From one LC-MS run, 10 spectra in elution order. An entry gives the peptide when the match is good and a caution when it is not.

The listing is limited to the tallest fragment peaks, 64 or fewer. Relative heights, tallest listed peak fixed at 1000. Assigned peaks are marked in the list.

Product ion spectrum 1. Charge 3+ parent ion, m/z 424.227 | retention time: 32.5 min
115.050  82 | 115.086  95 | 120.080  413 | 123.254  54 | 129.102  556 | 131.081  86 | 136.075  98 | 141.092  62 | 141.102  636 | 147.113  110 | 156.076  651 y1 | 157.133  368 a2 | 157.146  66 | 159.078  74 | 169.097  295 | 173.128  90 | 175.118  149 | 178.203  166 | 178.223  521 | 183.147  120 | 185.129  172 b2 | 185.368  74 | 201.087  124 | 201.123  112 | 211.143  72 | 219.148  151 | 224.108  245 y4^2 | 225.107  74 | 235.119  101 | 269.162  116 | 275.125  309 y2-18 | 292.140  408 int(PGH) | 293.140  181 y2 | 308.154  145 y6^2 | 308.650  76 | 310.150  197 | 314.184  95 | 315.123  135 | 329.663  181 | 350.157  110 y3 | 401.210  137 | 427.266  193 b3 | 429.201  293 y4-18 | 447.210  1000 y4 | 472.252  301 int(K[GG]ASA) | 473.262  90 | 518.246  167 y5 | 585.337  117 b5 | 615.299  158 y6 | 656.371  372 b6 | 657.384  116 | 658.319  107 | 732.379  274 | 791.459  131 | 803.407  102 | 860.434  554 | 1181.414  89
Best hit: ALK[GG]ASAPAPGHH (confidence 99%)
Formula: C55H87N19O16; Calculated mass: 1269.6578 Da; Backbone bonds with an ion: 9 of 11; Residues whose order the peaks leave open: A1-L2, A4-S5

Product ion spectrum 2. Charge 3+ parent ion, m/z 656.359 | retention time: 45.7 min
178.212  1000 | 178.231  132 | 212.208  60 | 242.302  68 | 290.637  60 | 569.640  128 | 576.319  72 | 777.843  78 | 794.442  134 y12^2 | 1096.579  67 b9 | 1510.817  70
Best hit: LEHSLYKPQK[GG]GLFHR (confidence 40%) or LEHSLYK[GG]PQKGLFHR (confidence 20%)
These differ only in where the modification sits.

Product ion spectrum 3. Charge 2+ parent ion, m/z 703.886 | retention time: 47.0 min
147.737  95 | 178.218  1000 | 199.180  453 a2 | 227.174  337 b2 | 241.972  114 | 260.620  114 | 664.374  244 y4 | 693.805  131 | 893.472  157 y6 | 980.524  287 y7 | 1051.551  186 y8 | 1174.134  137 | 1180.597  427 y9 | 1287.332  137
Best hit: LLEASTQFQK[GG]K (confidence 85%) or LLEASTQFQKK[GG] (confidence 10%)
These differ only in where the modification sits.
Formula: C62H103N17O20; Calculated mass: 1405.7565 Da; Backbone bonds with an ion: 5 of 10; Residues whose order the peaks leave open: T6-Q7, F8-K11

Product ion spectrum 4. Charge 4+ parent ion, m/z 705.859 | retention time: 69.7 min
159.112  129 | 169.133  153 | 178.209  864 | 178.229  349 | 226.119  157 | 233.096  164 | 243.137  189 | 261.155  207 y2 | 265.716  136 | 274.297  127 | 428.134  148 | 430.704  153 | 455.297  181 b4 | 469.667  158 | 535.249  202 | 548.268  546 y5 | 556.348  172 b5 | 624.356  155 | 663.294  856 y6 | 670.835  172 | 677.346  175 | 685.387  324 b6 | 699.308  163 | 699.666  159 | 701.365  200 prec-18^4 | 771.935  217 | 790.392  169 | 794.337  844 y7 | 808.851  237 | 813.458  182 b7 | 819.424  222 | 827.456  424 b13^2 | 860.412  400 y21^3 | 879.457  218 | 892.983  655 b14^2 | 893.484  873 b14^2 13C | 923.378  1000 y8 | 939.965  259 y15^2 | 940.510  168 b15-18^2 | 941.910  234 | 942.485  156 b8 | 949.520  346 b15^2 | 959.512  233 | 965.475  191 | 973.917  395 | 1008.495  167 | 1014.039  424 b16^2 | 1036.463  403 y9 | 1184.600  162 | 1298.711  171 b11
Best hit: KLNVTEQEKIDK[GG]LMIEMDGTENK (confidence 60%) or KLNVTEQEK[GG]IDKLMIEMDGTENK (confidence 40%)
These differ only in where the modification sits.

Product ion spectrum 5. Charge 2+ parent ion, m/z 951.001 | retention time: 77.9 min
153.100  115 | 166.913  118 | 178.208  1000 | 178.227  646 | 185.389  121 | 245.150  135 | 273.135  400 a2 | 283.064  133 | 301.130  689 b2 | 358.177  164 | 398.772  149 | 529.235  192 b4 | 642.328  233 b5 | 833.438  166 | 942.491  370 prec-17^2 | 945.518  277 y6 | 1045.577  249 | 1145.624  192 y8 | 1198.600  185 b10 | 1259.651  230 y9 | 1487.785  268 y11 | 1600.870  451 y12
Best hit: HYLDINTVLEK[GG]WQK (confidence 75%) or HYLDINTVLEKWQK[GG] (confidence 20%)
These differ only in where the modification sits.

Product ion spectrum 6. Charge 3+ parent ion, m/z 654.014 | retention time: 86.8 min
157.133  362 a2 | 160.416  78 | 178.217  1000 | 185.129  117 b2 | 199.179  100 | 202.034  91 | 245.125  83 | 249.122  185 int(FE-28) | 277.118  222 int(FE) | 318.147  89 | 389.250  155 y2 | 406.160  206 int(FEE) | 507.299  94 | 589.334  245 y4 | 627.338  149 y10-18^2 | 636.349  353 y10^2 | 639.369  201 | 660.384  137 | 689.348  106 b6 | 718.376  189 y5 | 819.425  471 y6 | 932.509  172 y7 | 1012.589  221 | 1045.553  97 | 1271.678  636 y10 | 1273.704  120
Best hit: ALFEEVPELLTEAEK[GG]K (confidence 90%)
Formula: C88H142N20O30; Calculated mass: 1959.0201 Da; Backbone bonds with an ion: 7 of 15; Residues whose order the peaks leave open: A1-L2, F3-V6, P7-L9, A13-E14, K15-K16

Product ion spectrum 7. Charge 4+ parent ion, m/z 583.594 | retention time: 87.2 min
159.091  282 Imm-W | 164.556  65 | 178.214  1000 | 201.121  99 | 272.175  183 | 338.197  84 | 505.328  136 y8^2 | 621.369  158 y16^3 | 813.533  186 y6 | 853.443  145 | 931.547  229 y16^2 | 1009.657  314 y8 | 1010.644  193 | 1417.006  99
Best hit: GIWIPDGENVKIPVAIK[GG]VLR (confidence 60%)

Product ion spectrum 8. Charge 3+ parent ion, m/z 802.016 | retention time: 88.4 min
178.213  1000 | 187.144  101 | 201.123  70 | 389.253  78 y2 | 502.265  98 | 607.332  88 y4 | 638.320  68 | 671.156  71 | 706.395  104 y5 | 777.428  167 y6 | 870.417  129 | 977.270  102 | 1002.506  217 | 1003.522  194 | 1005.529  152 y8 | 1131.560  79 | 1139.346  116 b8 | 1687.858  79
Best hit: TM[Oxidation]C[Carbamidomethyl]EC[Carbamidomethyl]YDYLFDIAVSMK[GG]K (confidence 85%)
Formula: C103H158N24O34S4; Calculated mass: 2403.0255 Da; Backbone bonds with an ion: 6 of 17; Residues whose order the peaks leave open: T1-Y8, L9-F10, D11-I12, S15-M16, K17-K18

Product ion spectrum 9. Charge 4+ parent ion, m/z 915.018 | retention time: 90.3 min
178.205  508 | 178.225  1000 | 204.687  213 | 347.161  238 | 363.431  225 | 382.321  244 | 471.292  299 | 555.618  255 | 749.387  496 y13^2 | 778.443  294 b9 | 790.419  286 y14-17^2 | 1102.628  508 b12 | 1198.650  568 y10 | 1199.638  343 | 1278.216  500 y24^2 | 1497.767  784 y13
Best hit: APAVAVAPTPVQPPIIVAPVATVPAMPQEK[GG]LASSPK (confidence 40%) or APAVAVAPTPVQPPIIVAPVATVPAMPQEKLASSPK[GG] (confidence 15%)
These differ only in where the modification sits.

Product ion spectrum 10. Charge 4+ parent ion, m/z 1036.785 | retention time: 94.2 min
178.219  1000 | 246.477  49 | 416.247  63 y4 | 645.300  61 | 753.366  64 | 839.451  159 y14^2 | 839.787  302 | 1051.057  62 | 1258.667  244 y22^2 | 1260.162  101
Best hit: AFGPSETNESPAVVLEPPVVSMEVSEPHILETLK[GG]PATK (confidence 55%)

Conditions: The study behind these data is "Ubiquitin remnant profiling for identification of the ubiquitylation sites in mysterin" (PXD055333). Origin (species): Homo sapiens. Digest: trypsin. The measurements used Orbitrap Fusion Lumos as the mass spectrometer and HCD for fragmentation.